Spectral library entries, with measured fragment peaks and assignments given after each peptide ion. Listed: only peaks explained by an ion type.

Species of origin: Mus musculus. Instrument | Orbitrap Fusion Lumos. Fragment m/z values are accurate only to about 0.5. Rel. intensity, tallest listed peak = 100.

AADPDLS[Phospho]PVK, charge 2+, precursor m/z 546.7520
143.04=77 (b2)
147.09=31 (y1)
258.10=34 (b3)
343.26=48 (y3)
369.23=65 (y7-H3PO4(2+))
418.21=53 (y7(2+))
493.17=24 (y4-NH3)
525.31=52 (y5-H3PO4)
640.39=40 (y6-H3PO4)
737.38=100 (y7-H3PO4)
738.36=63 (y6)
835.26=41 (y7)
852.37=24 (y8-H3PO4)
Match confidence: firm, 99%

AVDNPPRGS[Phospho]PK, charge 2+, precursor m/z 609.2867
143.02=100 (a2)
147.10=8 (y1)
171.13=33 (b2)
244.14=54 (y2)
286.13=22 (b3)
360.85=52 (y7-H3PO4(2+))
409.66=43 (y7(2+))
417.92=32 (y8-H3PO4(2+))
466.68=13 (y8(2+))
560.46=49 (prec-H3PO4(2+))
623.29=27 (y6-H3PO4)
624.29=10 (y5)
720.38=69 (y7-H3PO4)
721.32=39 (y6)
800.38=8 (y7-H2O)
818.27=20 (y7)
819.24=8 (y7 isotope)
834.37=22 (y8-H3PO4)
876.34=35 (b9-H3PO4)
877.37=14 (b9-H3PO4 isotope)
932.40=21 (y8)
933.31=10 (y8 isotope)
949.45=36 (y9-H3PO4)
950.43=18 (y9-H3PO4 isotope)
Match confidence: firm, 99%

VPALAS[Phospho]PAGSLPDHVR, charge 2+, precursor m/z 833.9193
175.13=60 (y1)
197.04=62 (b2)
268.12=63 (b3)
381.18=59 (b4)
411.17=98 (y3)
526.12=34 (y4)
608.46=32 (y11(2+))
623.30=92 (y5)
880.36=45 (y8)
951.37=41 (y9)
1048.45=94 (y10)
1049.46=28 (y10 isotope)
1188.56=100 (y12-H3PO4)
1189.67=64 (y12-H3PO4 isotope)
1372.69=29 (y14-H3PO4)
Match confidence: firm, 99%

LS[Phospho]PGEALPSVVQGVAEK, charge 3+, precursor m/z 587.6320
147.06=23 (y1)
183.12=23 (b2-H3PO4)
276.12=18 (y2)
347.17=44 (y3)
429.21=21 (y4-NH3)
446.20=18 (y4)
503.24=88 (y5)
504.15=22 (y5 isotope)
507.33=35 (y10(2+))
537.15=60 (b6-H3PO4)
564.10=24 (b5 or y11(2+))
631.34=44 (y6)
632.31=20 (y6 isotope)
650.26=100 (b7-H3PO4)
651.33=47 (b7-H3PO4 isotope)
730.37=69 (y7)
829.36=24 (y8)
916.43=40 (y9)
1013.43=39 (y10)
1014.52=22 (y10 isotope)
Match confidence: firm, 99%

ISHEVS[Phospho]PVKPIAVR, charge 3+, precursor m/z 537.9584
175.16=11 (y1)
183.14=7 (b2-H2O)
201.19=5 (b2)
278.39=22 (y5(2+))
320.10=6 (b3-H2O)
338.20=8 (b3)
342.31=14 (y6(2+))
345.18=12 (y3)
366.79=7 (b7-H3PO4(2+))
416.25=5 (b8-H3PO4(2+))
440.45=21 (y8(2+))
458.26=9 (y4)
474.96=9 (y9-H3PO4(2+))
500.50=9 (y13(3+))
524.54=10 (y10-H3PO4(2+))
555.29=100 (y5)
556.29=38 (y5 isotope)
589.05=15 (y11-H3PO4(2+))
635.26=8 (b6-H3PO4)
657.51=12 (y12-H3PO4(2+))
683.41=12 (y6)
684.39=6 (y6 isotope)
732.24=5 (b7-H3PO4)
831.38=8 (b8-H3PO4)
879.50=5 (y8)
Match confidence: firm, 99%